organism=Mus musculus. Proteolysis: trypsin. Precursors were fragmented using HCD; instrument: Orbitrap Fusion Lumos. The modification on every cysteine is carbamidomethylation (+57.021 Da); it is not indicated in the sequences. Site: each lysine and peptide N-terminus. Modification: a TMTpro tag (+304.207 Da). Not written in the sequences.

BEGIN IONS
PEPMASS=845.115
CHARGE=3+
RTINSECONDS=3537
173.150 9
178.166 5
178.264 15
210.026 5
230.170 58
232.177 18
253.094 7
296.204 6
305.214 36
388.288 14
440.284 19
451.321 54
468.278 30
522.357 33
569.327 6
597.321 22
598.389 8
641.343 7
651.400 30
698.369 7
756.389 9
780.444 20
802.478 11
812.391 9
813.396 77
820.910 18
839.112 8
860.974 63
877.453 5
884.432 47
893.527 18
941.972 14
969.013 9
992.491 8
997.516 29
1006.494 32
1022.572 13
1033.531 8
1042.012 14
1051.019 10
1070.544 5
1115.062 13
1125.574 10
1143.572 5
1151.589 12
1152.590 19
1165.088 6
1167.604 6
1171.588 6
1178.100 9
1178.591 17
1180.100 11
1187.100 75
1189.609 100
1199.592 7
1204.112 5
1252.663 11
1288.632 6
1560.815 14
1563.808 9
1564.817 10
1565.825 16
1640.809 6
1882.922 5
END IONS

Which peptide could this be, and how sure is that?
YETDAIQRTEELEEAK
Confidence: secure

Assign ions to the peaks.
305.214 is whole tag, 440.284 is a1, 451.321 is y1, 468.278 is b1, 522.357 is y2, 569.327 is a2, 597.321 is b2, 641.343 is b8^2, 651.400 is y3, 698.369 is b3, 756.389 is b10^2, 780.444 is y4, 812.391 is b11-NH3^2, 813.396 is b4, 820.910 is b11^2, 839.112 is prec-H2O^3, 860.974 is y12^2, 877.453 is b12^2, 884.432 is b5, 893.527 is y5, 941.972 is b13^2, 969.013 is y14^2, 997.516 is b6, 1006.494 is b14^2, 1022.572 is y6, 1033.531 is y15^2, 1042.012 is b15^2, 1125.574 is b7, 1252.663 is y8, 1640.809 is b11, 1882.922 is b13

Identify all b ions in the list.
b1, b2, b3, b4, b5, b6, b7, b8, b10, b11, b12, b13, b14 and b15.

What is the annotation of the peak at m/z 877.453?
The peak at m/z 877.453 comes from b12^2, that is, the first 12 residues (YETDAIQRTEEL), charge 2+.

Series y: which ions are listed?
y1, y2, y3, y4, y5, y6, y8, y12, y14 and y15.